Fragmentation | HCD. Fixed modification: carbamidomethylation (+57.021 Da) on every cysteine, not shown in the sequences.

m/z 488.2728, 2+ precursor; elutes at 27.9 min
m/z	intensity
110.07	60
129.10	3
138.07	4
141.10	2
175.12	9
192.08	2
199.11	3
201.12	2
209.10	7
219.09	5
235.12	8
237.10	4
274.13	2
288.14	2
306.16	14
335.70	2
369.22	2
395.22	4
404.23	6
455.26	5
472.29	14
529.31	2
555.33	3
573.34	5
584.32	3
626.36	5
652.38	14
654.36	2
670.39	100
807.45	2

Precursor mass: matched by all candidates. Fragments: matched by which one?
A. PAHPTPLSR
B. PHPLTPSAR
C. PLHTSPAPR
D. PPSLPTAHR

It is A, PAHPTPLSR.

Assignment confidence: near certain, 99%
Peak labels: 110.07 [immonium H], 141.10 [a2], 175.12 [y1], 199.11 [internal-PT], 201.12 [internal-LS], 209.10 [internal-AH], 235.12 [internal-HP], 288.14 [b3-H2O], 306.16 [b3], 335.70 [y6(2+)], 395.22 [y7-H2O(2+)], 404.23 [y7(2+)], 455.26 [y4-NH3], 472.29 [y4], 555.33 [y5-H2O], 573.34 [y5], 652.38 [y6-H2O], 670.39 [y6], 807.45 [y7]